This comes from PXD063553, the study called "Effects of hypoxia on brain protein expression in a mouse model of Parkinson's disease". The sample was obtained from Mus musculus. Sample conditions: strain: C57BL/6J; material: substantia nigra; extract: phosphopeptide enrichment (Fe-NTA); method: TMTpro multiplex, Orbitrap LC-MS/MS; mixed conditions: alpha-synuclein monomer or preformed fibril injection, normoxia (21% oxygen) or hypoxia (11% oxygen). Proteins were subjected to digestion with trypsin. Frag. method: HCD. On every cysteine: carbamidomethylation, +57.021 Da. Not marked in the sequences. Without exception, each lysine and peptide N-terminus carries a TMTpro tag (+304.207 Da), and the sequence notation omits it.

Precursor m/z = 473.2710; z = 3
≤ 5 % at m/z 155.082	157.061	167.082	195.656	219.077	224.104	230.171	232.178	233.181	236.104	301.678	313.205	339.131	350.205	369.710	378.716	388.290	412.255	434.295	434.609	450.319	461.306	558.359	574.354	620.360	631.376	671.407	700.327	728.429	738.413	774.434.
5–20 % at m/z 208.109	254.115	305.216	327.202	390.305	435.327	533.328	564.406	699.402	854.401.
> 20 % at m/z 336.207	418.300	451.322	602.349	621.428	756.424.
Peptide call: IDS(ph)PGLK
Probability correct: 99%
Modifications: phosphorylation on S3 | Molecular formula: C48[13C]14H107N10[15N]4O20P | Precursor mass error: +2.6 ppm | Matched intensity: 66% | Cleavages seen: 6 of 6 | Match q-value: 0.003 | Protein match: Tight junction protein 1 (Tjp1, P39447) | Protein positions: 910-916 | Species: Mus musculus
Peak identities: 451.322 y1, 564.406 y2, 621.428 y3, 418.300 b1, 533.328 b2, 700.327 b3, 854.401 b5, 434.295 y1-NH3, 602.349 b3-H3PO4, 699.402 b4-H3PO4, 756.424 b5-H3PO4, 390.305 a1, 155.082 int(PG), 305.216 intact tag